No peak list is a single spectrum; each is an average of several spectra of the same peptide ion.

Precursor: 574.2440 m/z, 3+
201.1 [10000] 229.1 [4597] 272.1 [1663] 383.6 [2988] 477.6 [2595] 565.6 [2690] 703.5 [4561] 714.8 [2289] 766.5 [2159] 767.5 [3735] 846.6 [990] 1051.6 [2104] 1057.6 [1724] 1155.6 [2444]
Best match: PMNC[Carbamidomethyl]PGHC[Carbamidomethyl]LM[Oxidation]FANR, probability 60%
Ion assignments: 767.5 y6, 229.1 b2, 477.6 b8^2, 272.1 y2-17, 201.1 a2

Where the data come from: Organism: Zea mays. Fragmentation was carried out by HCD. Expect fragment mass errors of up to 0.5 m/z.